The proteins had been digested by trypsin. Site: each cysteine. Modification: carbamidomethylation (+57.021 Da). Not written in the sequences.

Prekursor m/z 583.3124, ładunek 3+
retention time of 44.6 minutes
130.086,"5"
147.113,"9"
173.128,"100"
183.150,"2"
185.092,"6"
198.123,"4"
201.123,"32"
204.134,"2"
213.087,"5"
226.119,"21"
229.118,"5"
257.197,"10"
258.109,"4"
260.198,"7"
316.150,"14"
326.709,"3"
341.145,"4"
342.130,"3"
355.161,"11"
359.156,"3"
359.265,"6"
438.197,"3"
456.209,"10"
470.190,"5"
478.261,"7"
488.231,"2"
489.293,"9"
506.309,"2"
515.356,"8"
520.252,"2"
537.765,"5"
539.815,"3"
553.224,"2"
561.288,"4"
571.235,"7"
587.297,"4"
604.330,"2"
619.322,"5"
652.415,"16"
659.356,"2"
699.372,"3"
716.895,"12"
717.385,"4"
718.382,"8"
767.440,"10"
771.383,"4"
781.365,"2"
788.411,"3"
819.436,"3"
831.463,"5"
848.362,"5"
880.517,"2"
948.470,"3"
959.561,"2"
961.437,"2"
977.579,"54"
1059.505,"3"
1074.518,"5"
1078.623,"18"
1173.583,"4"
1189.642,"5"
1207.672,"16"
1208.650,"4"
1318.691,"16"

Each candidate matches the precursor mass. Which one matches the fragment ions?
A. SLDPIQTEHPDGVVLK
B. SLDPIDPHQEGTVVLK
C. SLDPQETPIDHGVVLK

(C)
Matching b and y ions: 7 for A, 6 for B and 17 for C.

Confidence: 0.99
Peak identities:
173.128,a2
977.579,y9
201.123,b2
226.119,internal PQ
1078.623,y10
1207.672,y11
1318.691,y12-NH3
652.415,y6
316.150,b3
716.895,y13^2+
355.161,internal PQE
767.440,y7
456.209,internal PQET
147.113,y1
489.293,y9^2+
515.356,y5
260.198,y2
478.261,y13^3+
359.265,y3
185.092,internal DP-CO
1189.642,y11-H2O
130.086,y1-NH3
470.190,internal DPQE
229.118,internal LD
619.322,internal PIDHGV
213.087,internal DP
341.145,internal DPQ
198.123,internal PQ-CO
258.109,internal QE
359.156,internal QET
539.815,y10^2+
326.709,y6^2+
659.356,y12-H2O^2+
959.561,y9-H2O
880.517,y8
520.252,internal PIDHG
604.330,y11^2+